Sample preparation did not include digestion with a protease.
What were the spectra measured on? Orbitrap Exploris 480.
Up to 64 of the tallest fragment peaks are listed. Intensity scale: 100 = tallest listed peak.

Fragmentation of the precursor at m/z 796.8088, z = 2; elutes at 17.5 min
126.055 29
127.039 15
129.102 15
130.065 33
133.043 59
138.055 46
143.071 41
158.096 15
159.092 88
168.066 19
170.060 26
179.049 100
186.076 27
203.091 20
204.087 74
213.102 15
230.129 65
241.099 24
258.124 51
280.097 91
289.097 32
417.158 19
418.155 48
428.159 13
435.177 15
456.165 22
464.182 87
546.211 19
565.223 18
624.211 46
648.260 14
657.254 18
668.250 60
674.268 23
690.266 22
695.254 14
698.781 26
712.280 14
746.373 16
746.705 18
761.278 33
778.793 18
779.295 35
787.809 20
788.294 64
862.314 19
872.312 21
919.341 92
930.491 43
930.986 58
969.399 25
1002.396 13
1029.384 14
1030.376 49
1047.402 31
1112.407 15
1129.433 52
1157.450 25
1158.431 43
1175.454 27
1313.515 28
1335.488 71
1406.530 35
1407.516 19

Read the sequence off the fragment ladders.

Neutral precursor mass: 1591.603 Da, from m/z 796.8088 at charge 2+.

y ions: C-terminus first, starting mass water plus a proton (19.018):
y1 179.049: +160.031 = C(+57.02)
y2 280.097: +101.048 = T
y4 464.182: +184.085 = a gap, perhaps P + S
y5 624.211: +160.029 = C(+57.02)
y6 761.278: +137.067 = H
y7 862.314: +101.036 = T
y8 919.341: +57.027 = G
y9 1047.402: +128.061 = Q
y10 1175.454: +128.052 = Q
y11 1335.488: +160.034 = C(+57.02)
y12 1406.530: +71.042 = A
Mass difference, last y ion to MH+: 186.08 = W

b ions: N-terminus first, starting mass one proton (1.007):
b2 258.124: +257.117 = a gap, perhaps A + W, or E + Q
b3 418.155: +160.031 = C(+57.02)
b4 546.211: +128.056 = Q
b5 674.268: +128.057 = Q
b? 969.399: +295.131 = a stretch that the mass alone does not identify
b? 1129.433: +160.034 = C(+57.02)
b? 1313.515: +184.082 = a gap, perhaps P + S
Delta mass, final b ion to full peptide (MH+ minus water): 261.08 = a gap, perhaps C(+57.02) + T, or M(+15.99) + N

From these steps alone: WAC(cam)QQGTHC(cam)[184.082 Da]TC(cam).

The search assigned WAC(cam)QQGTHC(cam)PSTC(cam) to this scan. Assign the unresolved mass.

184.082: PS, 184.085 by calculation
Peptide mass: 1591.597 Da (calculated).

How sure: high
Identified fragments: 179.049 -> y1; 280.097 -> y2; 464.182 -> y4; 624.211 -> y5; 761.278 -> y6; 862.314 -> y7; 919.341 -> y8; 1047.402 -> y9; 1175.454 -> y10; 1335.488 -> y11; 668.250 -> y11++; 1406.530 -> y12; 258.124 -> b2; 418.155 -> b3; 546.211 -> b4; 674.268 -> b5; 969.399 -> b8; 1129.433 -> b9; 565.223 -> b9++; 1313.515 -> b11; 657.254 -> b11++; 1029.384 -> y9-H2O; 1030.376 -> y9-NH3; 1157.450 -> y10-H2O; 1158.431 -> y10-NH3; 695.254 -> y12-NH3++; 1112.407 -> b9-NH3; 648.260 -> b11-H2O++; 698.781 -> b12-H2O++; 230.129 -> a2; 787.809 -> prec-H2O++; 788.294 -> prec-NH3++; 289.097 -> int C(cam)Q; 417.158 -> int C(cam)QQ; 456.165 -> int GTHC(cam); 133.043 -> C(cam) immonium; 159.092 -> W immonium